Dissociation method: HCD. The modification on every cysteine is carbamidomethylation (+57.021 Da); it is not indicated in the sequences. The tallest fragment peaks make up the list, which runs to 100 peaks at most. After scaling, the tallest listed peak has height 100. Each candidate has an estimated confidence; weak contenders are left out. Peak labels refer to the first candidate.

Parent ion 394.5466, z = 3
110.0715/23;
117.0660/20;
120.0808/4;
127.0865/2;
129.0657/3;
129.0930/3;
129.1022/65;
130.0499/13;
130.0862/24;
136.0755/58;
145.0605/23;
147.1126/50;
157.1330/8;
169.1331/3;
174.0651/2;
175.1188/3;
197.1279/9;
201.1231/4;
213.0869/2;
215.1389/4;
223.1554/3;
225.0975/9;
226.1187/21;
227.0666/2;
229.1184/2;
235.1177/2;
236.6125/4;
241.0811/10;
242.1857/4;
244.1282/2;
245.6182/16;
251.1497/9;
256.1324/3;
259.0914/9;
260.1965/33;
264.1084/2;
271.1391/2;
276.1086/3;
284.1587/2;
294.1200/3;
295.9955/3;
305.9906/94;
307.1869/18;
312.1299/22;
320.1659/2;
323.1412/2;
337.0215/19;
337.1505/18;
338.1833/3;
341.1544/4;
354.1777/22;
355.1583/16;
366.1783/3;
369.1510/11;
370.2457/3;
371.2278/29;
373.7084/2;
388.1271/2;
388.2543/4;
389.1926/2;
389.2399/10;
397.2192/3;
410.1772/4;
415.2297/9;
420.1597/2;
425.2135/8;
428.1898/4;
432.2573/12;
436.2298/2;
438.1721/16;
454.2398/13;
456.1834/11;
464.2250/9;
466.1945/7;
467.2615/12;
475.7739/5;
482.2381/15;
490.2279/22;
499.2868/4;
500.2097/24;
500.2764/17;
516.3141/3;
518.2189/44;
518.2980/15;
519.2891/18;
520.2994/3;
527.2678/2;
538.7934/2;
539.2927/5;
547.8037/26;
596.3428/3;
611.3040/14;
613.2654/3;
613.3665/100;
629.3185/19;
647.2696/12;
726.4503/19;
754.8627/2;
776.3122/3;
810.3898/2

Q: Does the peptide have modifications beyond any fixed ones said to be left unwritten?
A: No, none to report.

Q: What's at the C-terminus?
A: The residue is lysine (K).

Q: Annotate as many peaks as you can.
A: [(147.1126, "y1"), (260.1965, "y2"), (388.2543, "y3"), (516.3141, "y4"), (613.3665, "y5"), (307.1869, "y5++"), (726.4503, "y6"), (432.2573, "y7++"), (475.7739, "y8++"), (519.2891, "y9++"), (547.8037, "y10++"), (145.0605, "b2"), (456.1834, "b5"), (129.1022, "y1-H2O"), (130.0862, "y1-NH3"), (242.1857, "y2-H2O"), (370.2457, "y3-H2O"), (371.2278, "y3-NH3"), (499.2868, "y4-NH3"), (596.3428, "y5-NH3"), (467.2615, "y8-NH3++"), (538.7934, "y10-H2O++"), (539.2927, "y10-NH3++"), (438.1721, "b5-H2O"), (117.0660, "a2"), (428.1898, "a5"), (294.1200, "internal-SSH-H2O"), (312.1299, "internal-SSH"), (338.1833, "internal-SHL"), (354.1777, "internal-PQQ"), (369.1510, "internal-GSSH"), (425.2135, "internal-SSHL"), (110.0715, "H immonium")]

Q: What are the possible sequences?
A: SGSSHLPQQLK (near certain)

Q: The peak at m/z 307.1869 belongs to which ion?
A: Assignment for m/z 307.1869: y5++, i.e. the last 5 residues (PQQLK), charge 2+.

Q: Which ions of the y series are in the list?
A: y1, y2, y3, y4, y5, y6, y7, y8, y9 and y10.

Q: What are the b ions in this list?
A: b2 and b5.